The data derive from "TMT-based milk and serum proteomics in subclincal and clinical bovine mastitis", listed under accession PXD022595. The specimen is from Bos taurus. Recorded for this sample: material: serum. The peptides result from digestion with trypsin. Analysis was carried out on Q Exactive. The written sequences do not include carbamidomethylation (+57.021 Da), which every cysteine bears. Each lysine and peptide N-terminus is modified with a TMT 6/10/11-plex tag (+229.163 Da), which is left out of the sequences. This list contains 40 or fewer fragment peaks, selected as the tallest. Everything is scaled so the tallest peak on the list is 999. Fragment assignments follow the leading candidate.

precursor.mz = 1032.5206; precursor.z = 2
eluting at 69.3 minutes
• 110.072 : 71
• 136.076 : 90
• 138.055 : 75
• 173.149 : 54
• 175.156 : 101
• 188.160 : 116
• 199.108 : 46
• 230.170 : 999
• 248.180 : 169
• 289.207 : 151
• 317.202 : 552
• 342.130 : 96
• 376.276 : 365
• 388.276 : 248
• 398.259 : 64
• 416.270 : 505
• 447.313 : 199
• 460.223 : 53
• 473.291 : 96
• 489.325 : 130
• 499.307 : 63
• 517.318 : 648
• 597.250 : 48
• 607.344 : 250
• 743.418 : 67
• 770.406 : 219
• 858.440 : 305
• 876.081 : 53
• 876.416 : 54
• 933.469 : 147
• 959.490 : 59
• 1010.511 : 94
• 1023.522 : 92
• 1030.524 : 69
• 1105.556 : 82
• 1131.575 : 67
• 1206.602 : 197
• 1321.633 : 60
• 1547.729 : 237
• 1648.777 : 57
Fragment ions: 376.28 y1 +K, 447.31 y2 +A, 607.34 y3 +C, 770.41 y4 +Y, 933.47 y5 +Y, 1105.56 y7 +AT, 1206.60 y8 +T, 1321.63 y9 +D, 1547.73 y11 +PE, 1648.78 y12 +T, 317.20 b1 +S, 416.27 b2 +V, 517.32 b3 +T, 743.42 b5 +PE, 858.44 b6 +D, 959.49 b7 +T, 1030.52 b8 +A, 1131.58 b9 +T, 398.26 b2-H2O, 499.31 b3-H2O, 289.21 a1, 388.28 a2, 489.33 a3, 1023.52 precursor-H2O++, 199.11 internal TP, 342.13 internal PED, 136.08 imm. Y, 230.17 intact tag
Best match: SVTPEDTATYYCAK (almost certain)
Modifications: only the fixed ones; Precursor mass error: -1.0 ppm; Intensity explained: 86%; Bonds covered: 12 of 13; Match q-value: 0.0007